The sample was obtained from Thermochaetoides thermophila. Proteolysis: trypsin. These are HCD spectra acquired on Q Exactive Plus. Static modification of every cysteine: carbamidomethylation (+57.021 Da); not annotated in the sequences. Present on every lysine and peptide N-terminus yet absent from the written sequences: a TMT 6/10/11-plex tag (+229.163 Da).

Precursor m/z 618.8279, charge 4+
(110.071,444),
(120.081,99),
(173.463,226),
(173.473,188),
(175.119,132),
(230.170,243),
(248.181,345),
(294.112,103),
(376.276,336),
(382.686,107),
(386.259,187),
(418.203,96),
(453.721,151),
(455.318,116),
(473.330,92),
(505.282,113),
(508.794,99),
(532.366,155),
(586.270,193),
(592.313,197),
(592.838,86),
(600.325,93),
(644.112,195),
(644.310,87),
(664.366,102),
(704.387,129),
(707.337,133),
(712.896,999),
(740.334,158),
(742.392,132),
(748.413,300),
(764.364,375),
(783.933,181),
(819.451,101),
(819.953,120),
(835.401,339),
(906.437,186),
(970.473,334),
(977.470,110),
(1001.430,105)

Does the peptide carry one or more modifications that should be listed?
Yes, the peptide carries deamidation on N5.

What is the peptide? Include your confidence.
- SSTSN[+0.9840]GAAAAPKPTTSGQHSR, 98%

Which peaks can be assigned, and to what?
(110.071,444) H immonium,
(120.081,99) ?,
(173.463,226) ?,
(173.473,188) ?,
(175.119,132) y1+,
(230.170,243) intact tag,
(248.181,345) ?,
(294.112,103) ?,
(376.276,336) ?,
(382.686,107) ?,
(386.259,187) ?,
(418.203,96) ?,
(453.721,151) ?,
(455.318,116) internal PK,
(473.330,92) ?,
(505.282,113) b3+,
(508.794,99) ?,
(532.366,155) ?,
(586.270,193) ?,
(592.313,197) b4+,
(592.838,86) ?,
(600.325,93) ?,
(644.112,195) ?,
(644.310,87) ?,
(664.366,102) y10++,
(704.387,129) y11-NH3++,
(707.337,133) b5+,
(712.896,999) y11++,
(740.334,158) ?,
(742.392,132) ?,
(748.413,300) y12++,
(764.364,375) b6+,
(783.933,181) y13++,
(819.451,101) y14++,
(819.953,120) y14++ isotope,
(835.401,339) b7+,
(906.437,186) b8+,
(970.473,334) y9+,
(977.470,110) b9+,
(1001.430,105) ?

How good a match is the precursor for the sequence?
Calculation gives m/z 618.8265, hence an error of +2.2 ppm.

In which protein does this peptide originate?
Uncharacterized protein (CTHT_0062920, G0SE92, Chaetomium thermophilum), residues 7 to 27.

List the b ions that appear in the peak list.
b3, b4, b5, b6, b7, b8 and b9.

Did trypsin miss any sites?
Zero.